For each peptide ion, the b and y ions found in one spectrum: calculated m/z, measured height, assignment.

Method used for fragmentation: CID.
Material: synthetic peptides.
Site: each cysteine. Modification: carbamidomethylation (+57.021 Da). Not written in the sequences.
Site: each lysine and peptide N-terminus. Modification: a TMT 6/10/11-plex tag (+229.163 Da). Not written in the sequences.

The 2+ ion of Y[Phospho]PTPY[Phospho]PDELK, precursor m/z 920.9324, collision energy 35
376.276 29 y1
473.200 100 b1
489.360 17 y2
570.253 3 b2
585.786 2 y7 2+
618.402 60 y3
636.310 1 y8 2+
671.300 20 b3
684.836 1 y9 2+
733.429 4 y4
768.353 2 b4
830.482 49 y5
1011.383 27 b5
1073.512 13 y6
1108.436 2 b6
1170.565 42 y7
1223.462 36 b7
1271.612 12 y8
1352.505 21 b8
1368.665 37 y9
1465.589 12 b9

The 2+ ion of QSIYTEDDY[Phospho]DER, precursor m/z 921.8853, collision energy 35
304.162 68 y2
358.229 33 b1
419.188 3 y3
445.261 32 b2
446.640 6 y6 2+
558.345 46 b3
643.216 1 y9 2+
662.218 67 y4
721.408 53 b4
743.274 1 y11 2+
777.245 96 y5
822.456 30 b5
892.272 38 y6
951.498 37 b6
1021.315 6 y7
1066.525 93 b7
1122.362 40 y8
1181.552 80 b8
1285.426 50 y9
1398.510 13 y10
1424.582 9 b9
1485.542 31 y11
1539.609 100 b10
1668.652 20 b11

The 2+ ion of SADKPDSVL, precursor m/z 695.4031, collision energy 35
317.202 7 b1
318.202 1 y3
388.239 3 b2
430.766 12 b4 2+
479.292 2 b5 2+
503.266 54 b3
530.282 1 y5
537.306 100 y8 2+
580.322 20 b7 2+
629.856 53 b8 2+
860.524 4 b4
887.540 35 y6
1002.567 2 y7
1073.604 7 y8

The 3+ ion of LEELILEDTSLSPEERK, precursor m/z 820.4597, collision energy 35
266.692 3 y2 2+
331.213 8 y3 2+
343.254 6 b1
376.276 16 y1
444.261 7 y5 2+
472.297 12 b2
487.777 7 y6 2+
532.377 4 y2
544.319 4 y7 2+
587.835 8 y8 2+
601.339 22 b3
638.359 100 y9 2+
661.419 9 y3
695.872 19 y10 2+
714.424 32 b4
760.394 8 y11 2+
790.462 6 y4
827.508 33 b5
873.478 14 y13 2+
887.515 18 y5
930.020 21 y14 2+
940.592 19 b6
974.547 18 y6
994.541 15 y15 2+
1042.552 10 b16 2+
1059.062 18 y16 2+
1069.634 13 b7
1087.631 7 y7
1174.663 5 y8
1184.661 33 b8
1275.711 5 y9
1285.709 2 b9
1372.741 2 b10
1390.738 2 y10
1485.825 2 b11
1519.780 3 y11
1572.857 3 b12
1632.864 2 y12
1927.995 1 b15

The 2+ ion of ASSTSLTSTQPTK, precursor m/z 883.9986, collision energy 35
301.207 5 b1
376.276 19 y1
388.239 6 b2
475.271 7 b3
477.323 5 y2
574.376 100 y3
576.319 11 b4
646.867 1 y10 2+
663.351 20 b5
702.435 11 y4
776.435 29 b6
803.482 15 y5
877.483 4 b7
890.514 12 y6
964.515 11 b8
991.562 31 y7
1065.562 12 b9
1104.646 13 y8
1191.678 15 y9
1193.621 53 b10
1292.726 8 y10
1379.758 7 y11
1391.722 8 b12
1466.790 11 y12

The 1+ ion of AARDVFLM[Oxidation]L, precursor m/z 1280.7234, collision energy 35
372.244 3 b2
528.346 28 b3
643.372 100 b4
742.441 17 b5
889.509 18 b6
909.486 4 y7
980.523 6 y8
1002.593 51 b7
1149.629 90 b8

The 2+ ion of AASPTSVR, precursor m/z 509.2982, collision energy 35
175.119 81 y1
231.637 5 y4 2+
274.187 10 y2
280.164 3 y5 2+
301.207 30 b1
323.680 2 y6 2+
359.198 91 y7 2+
361.219 13 y3
372.244 28 b2
459.276 65 b3
462.267 13 y4
556.329 10 b4
559.320 32 y5
646.352 38 y6
657.377 40 b5
717.389 100 y7
744.409 66 b6
843.477 98 b7

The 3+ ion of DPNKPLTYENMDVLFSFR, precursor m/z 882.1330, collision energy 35
345.197 27 b1
409.219 3 y3
442.250 1 b2
457.279 19 b4 2+
505.805 3 b5 2+
556.293 8 b3
562.347 14 b6 2+
612.871 11 b7 2+
629.300 1 y10 2+
669.372 10 y5
694.403 10 b8 2+
710.832 3 y11 2+
758.924 18 b9 2+
761.356 4 y12 2+
768.440 41 y6
815.946 17 b10 2+
817.898 4 y13 2+
866.424 14 y14 2+
913.551 5 b4
938.979 59 b12 2+
988.514 19 b13 2+
1010.604 1 b5
1014.508 8 y8
1045.056 13 y15 2+
1102.075 1 y16 2+
1118.590 4 b15 2+
1123.688 10 b6
1128.551 13 y9
1150.601 100 y17 2+
1162.106 2 b16 2+
1224.735 2 b7
1235.640 13 b17 2+
1257.593 9 y10
1420.657 9 y11
1521.704 8 y12
1634.788 1 y13
1731.841 8 y14

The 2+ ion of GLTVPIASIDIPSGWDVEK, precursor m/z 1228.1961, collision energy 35
376.276 6 y1
400.276 6 b2
501.323 30 b3
505.318 3 y2
600.392 47 b4
604.387 16 y3
697.445 4 b5
719.414 2 y4
810.529 13 b6
881.566 12 b7
905.493 1 y5
928.504 4 y15 2+
962.514 8 y6
968.598 14 b8
1049.547 6 y7
1081.682 15 b9
1085.104 3 y18 2+
1146.599 100 y8
1196.709 88 b10
1259.683 51 y9
1309.793 37 b11
1374.710 18 y10
1487.794 4 y11
1493.878 2 b13
1550.899 4 b14
1574.826 12 y12
1645.864 12 y13
1758.948 2 y14
1852.005 7 b16
1856.000 52 y15
1955.069 2 y16

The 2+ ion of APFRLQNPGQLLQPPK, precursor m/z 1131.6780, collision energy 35
376.276 22 y1
473.328 7 y2
570.381 49 y3
603.874 2 y9 2+
669.878 4 b10 2+
698.440 4 y4
701.430 2 b4
726.420 2 b11 2+
782.962 6 b12 2+
811.524 2 y5
846.991 11 b13 2+
859.517 1 y13 2+
895.517 3 b14 2+
924.608 3 y6
942.572 6 b6
944.044 4 b15 2+
981.578 5 y15 2+
1052.667 10 y7
1056.615 18 b7
1109.688 27 y8
1206.741 11 y9
1210.689 3 b9
1320.784 4 y10
1338.748 4 b10
1448.842 1 y11
1451.832 6 b11
1561.926 1 y12
1564.916 17 b12
1692.975 100 b13
1887.080 2 b15
1962.149 3 y15